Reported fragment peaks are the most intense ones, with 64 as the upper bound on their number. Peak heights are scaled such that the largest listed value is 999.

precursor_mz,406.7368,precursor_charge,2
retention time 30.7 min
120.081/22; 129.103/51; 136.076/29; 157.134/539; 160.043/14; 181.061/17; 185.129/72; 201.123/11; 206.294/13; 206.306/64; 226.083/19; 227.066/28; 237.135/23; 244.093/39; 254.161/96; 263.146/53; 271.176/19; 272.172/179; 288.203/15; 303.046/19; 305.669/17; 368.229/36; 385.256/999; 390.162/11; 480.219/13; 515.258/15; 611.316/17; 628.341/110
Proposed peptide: AIQDPRL
Confidence in the match: 0.75
Runners-up: anything else (prob. 0.25)
Precursor neutral mass: 811.459 Da
Ion assignments:
  157.134 a2
  185.129 b2
  244.093 int QD
  254.161 int PR
  271.176 y2-17
  288.203 y2
  305.669 y5-18^2+
  368.229 y3-17
  385.256 y3
  611.316 y5-17
  628.341 y5

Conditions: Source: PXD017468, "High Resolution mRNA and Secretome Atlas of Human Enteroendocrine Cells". The biological source of the sample is Homo sapiens. Human gut organoids were induced to form enteroendocrine cells by transient NEUROG3 expression to map the hormones and peptides these cells secrete. Conditioned media from forskolin-stimulated organoids were split by a 10 kDa filter, and the endogenous peptide filtrate was analysed by LC-MS. Ileal enteroendocrine organoid secretomes are compared with control organoids in triplicate. Proteins were digested with trypsin. Note that the data were acquired on Q Exactive HF with HCD fragmentation.